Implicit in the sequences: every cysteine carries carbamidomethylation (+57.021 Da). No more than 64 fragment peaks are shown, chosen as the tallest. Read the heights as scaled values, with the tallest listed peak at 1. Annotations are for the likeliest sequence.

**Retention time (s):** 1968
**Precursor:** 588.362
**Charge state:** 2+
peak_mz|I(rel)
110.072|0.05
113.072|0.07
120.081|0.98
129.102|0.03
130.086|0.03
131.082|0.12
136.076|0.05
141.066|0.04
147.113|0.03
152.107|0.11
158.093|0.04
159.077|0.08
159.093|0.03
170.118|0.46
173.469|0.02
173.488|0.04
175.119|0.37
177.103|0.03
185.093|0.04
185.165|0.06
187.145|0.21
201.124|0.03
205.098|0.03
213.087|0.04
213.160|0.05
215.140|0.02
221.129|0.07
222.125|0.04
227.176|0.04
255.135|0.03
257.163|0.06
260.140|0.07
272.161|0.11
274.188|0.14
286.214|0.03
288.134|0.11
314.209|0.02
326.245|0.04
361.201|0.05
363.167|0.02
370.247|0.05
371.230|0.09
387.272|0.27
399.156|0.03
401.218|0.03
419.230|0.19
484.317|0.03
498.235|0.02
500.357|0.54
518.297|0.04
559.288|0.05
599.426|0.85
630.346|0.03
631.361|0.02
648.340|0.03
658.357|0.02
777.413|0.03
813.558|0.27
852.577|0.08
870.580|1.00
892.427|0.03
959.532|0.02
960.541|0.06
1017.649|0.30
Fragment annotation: {"175.119": "y1 +R", "274.188": "y2 +V", "387.272": "y3 +L", "500.357": "y4 +I", "599.426": "y5 +V", "813.558": "y6 +K[hydroxyisobutyryl]", "870.580": "y7 +G", "1017.649": "y8 +F", "159.077": "b2 +GT", "363.167": "b4 +FG", "158.093": "y1-NH3", "257.163": "y2-NH3", "370.247": "y3-NH3", "141.066": "b2-H2O", "288.134": "b3-H2O", "559.288": "b5-H2O", "658.357": "b6-H2O", "131.082": "a2", "177.103": "int. FG-CO", "185.165": "int. VI-CO", "205.098": "int. FG", "213.160": "int. VI", "227.176": "int. IL", "272.161": "int. GK[hydroxyisobutyryl]", "286.214": "int. K[hydroxyisobutyryl]V-CO", "314.209": "int. K[hydroxyisobutyryl]V", "326.245": "int. VIL", "371.230": "int. GK[hydroxyisobutyryl]V", "419.230": "int. FGK[hydroxyisobutyryl]", "484.317": "int. GK[hydroxyisobutyryl]VI", "518.297": "int. FGK[hydroxyisobutyryl]V", "120.081": "imm. F"}
Candidate: GTFGK[hydroxyisobutyryl]VILVR
Confidence: probable, 90%
Modified residues: hydroxyisobutyrylation on K5
Chemical formula: C55H94N14O14
Calculated monoisotopic mass: 1174.7074 Da
Backbone bonds with an ion: 8 of 9

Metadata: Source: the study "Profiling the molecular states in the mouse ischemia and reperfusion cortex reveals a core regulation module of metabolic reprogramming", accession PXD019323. The material is from Mus musculus. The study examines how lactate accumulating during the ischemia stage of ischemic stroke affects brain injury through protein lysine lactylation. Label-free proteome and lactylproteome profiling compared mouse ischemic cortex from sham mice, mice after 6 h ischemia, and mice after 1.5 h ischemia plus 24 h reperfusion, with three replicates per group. Protein cleavage by trypsin. The fragmentation method was HCD, and the measurements were made on Q Exactive Plus.